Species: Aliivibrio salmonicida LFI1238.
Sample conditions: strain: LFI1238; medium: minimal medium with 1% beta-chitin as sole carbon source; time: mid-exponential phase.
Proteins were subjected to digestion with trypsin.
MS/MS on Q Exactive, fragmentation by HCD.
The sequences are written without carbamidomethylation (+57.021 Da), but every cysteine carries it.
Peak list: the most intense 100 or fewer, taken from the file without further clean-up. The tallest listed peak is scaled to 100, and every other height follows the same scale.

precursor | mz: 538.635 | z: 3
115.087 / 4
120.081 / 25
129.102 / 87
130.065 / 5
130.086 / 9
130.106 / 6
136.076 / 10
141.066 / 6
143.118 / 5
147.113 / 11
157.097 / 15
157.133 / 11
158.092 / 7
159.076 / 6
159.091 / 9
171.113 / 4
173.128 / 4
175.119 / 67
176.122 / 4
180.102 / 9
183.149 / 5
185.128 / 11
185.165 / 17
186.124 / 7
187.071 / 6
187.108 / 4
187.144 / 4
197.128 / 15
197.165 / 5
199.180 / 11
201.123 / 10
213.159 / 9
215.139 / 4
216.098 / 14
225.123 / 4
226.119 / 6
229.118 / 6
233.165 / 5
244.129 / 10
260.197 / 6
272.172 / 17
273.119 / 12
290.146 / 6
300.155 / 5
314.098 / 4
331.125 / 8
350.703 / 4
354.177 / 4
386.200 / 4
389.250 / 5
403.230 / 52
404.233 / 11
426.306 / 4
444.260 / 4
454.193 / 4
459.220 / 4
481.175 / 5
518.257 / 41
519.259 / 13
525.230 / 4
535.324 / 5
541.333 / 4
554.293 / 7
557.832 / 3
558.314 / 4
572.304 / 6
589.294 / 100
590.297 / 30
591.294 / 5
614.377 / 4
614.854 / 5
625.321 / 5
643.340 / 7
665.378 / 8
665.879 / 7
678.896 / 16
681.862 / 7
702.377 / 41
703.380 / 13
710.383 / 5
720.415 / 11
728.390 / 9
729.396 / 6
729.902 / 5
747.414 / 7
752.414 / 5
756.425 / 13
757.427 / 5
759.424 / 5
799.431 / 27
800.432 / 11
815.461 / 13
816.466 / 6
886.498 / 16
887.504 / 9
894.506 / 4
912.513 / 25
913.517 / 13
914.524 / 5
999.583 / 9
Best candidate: GVSQDKLALIADIDR - 99%
Mods: none | Theoretical neutral mass: 1612.8784 Da | Intensity explained: 67% | Bond coverage: 11 of 14 | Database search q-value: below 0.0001 | From protein: DNA methyltransferase (ahdIC, B6EID4) | Location: 20-34
Annotated peaks: 589.294 = y5, 129.102 = a2, 175.119 = y1, 403.230 = y3, 518.257 = y4, 702.377 = y6, 590.297 = y5+i, 799.431 = b8, 912.513 = b9, 886.498 = y8, 157.097 = b2, 216.098 = int. SQ, 815.461 = y7, 913.517 = b9+i, 519.259 = y4+i, 703.380 = y6+i, 273.119 = y2-NH3, 404.233 = y3+i, 157.133 = int. LA-CO, 185.128 = int. LA, 800.432 = b8+i, 244.129 = b3, 201.123 = int. DI-CO, 999.583 = y9, 887.504 = y8+i, 728.390 = b7, 331.125 = int. SQD, 158.092 = y1-NH3, 290.146 = y2, 226.119 = b3-H2O, 729.396 = b7+i, 229.118 = int. DI, 816.466 = y7+i, 187.071 = int. AD, 130.106 = a2+i, 159.076 = int. AD-CO, 300.155 = int. IAD, 914.524 = b9+2i, 710.383 = b7-H2O, 426.306 = int. KLAL, 187.108 = int. VS, 176.122 = y1+i, 354.177 = b4-H2O, 894.506 = b9-H2O, 386.200 = y3-NH3, 459.220 = int. SQDK